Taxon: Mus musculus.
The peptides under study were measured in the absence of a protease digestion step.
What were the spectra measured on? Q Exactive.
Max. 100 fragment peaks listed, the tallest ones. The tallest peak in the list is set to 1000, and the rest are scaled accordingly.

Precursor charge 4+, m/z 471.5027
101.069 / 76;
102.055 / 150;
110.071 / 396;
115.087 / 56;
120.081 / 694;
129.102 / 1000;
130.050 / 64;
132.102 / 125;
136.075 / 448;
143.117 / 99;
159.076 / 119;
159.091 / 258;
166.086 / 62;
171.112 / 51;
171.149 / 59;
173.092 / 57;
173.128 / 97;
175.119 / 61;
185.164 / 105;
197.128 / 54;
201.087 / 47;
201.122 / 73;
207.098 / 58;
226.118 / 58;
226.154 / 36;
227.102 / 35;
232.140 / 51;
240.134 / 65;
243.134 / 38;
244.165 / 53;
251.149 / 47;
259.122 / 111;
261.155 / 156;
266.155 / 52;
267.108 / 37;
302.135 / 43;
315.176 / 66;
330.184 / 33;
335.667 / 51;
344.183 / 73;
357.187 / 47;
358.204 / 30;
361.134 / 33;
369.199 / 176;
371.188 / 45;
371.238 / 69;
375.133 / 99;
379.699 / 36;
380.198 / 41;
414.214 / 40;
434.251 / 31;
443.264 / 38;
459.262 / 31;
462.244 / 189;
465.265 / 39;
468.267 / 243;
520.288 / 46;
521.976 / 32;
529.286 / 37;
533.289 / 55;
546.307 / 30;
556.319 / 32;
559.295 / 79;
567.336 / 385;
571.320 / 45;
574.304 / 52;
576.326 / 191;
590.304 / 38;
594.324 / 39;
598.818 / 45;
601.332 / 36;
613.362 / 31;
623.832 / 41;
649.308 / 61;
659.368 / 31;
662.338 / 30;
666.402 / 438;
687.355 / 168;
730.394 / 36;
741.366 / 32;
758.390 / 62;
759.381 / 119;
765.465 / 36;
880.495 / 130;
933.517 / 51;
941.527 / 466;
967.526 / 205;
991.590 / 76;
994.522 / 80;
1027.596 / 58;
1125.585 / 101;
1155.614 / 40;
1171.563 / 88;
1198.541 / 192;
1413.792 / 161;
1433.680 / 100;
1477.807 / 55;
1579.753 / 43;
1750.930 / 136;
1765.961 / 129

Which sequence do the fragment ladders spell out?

Charge 4+ and m/z 471.5027 put the neutral mass of the precursor at 1881.982 Da.

y ladder, read from the C-terminal end, beginning with water plus a proton (19.018):
y1 175.119: +156.101 = R
y2 232.140: +57.021 = G
y3 369.199: +137.059 = H
y4 468.267: +99.068 = V
y5 567.336: +99.069 = V
y6 666.402: +99.066 = V
y7 765.465: +99.063 = V
y8 880.495: +115.030 = D
y9 967.526: +87.031 = S
y11 1125.585: +158.059 = a mass that would fit A + S, or G + T
Between the last y ion and the whole peptide (MH+): 757.40 = a gap, left open

b-ion series, N-terminus onward, starting at 1.007 (a proton):
b2 159.076: +158.069 = a mass that would fit A + S, or G + T
b3 315.176: +156.100 = R
b4 462.244: +147.068 = F
b5 559.295: +97.051 = P
b6 687.355: +128.060 = Q
b7 758.390: +71.035 = A

Result: (158.069 Da)RFPQA(158.059 Da)SDVVVVHGR, incomplete where a mass is shown.

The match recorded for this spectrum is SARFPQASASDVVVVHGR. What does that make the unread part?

The gap of 158.069 is SA, calculated 158.069.
The gap of 158.059 is SA, calculated 158.069.
Whole peptide: calculated 1881.981 Da, measured 1881.982.

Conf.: near certain
Peak labels:
m/z 101.069: immonium Q
m/z 110.071: immonium H
m/z 120.081: immonium F
m/z 159.076: b2
m/z 175.119: y1
m/z 232.140: y2
m/z 302.135: internal SDV
m/z 315.176: b3
m/z 335.667: b6-NH3^2+
m/z 344.183: b6^2+
m/z 361.134: internal SASD
m/z 369.199: y3
m/z 371.188: b7-NH3^2+
m/z 379.699: b7^2+
m/z 414.214: b8-H2O^2+
m/z 434.251: a4
m/z 462.244: b4
m/z 468.267: y4
m/z 529.286: internal RFPQ
m/z 559.295: b5
m/z 567.336: y5
m/z 590.304: y12-NH3^2+
m/z 598.818: y12^2+
m/z 666.402: y6
m/z 687.355: b6
m/z 730.394: a7
m/z 741.366: b7-NH3
m/z 758.390: b7
m/z 765.465: y7
m/z 880.495: y8
m/z 967.526: y9
m/z 1125.585: y11